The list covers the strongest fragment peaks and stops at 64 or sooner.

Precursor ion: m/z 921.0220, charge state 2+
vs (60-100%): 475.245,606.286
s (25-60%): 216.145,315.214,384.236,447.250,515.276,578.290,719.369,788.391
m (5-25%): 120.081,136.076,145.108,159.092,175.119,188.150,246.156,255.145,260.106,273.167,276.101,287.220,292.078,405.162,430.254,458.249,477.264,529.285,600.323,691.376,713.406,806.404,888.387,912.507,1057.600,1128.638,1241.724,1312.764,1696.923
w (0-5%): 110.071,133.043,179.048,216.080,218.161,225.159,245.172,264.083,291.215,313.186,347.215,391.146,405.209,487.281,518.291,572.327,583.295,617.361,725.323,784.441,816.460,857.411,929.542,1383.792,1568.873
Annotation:
y1: 175.119
y3: 405.209
y4: 518.291
y5: 617.361
y7: 816.460
y8: 929.542
y9: 1057.600
y10: 1128.638
y11: 1241.724
y12: 1312.764
y13: 1383.792
y15: 1568.873
b1: 273.167
b3: 458.249
b4: 529.285
b5: 600.323
b6: 713.406
b7: 784.441
b8: 912.507
b5-NH3: 583.295
a1: 245.172
a3: 430.254
a5: 572.327
cleaved tag: 145.108
Plausible peptides:
#1 (+144.10)-QGQAALAQLQAVLTER (0.99)
Bonds covered: 12 of 15; Organism: Mus musculus; Precursor neutral mass: 1840.029 Da; Order taken from the database: G2-Q3, Q10-A11, T14-E15

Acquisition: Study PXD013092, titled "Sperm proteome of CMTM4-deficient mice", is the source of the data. The sample comes from Mus musculus. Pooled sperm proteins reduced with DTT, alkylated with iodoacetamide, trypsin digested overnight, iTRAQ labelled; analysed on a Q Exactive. Proteolysis was carried out with trypsin. Mass spectrometer used: Q Exactive.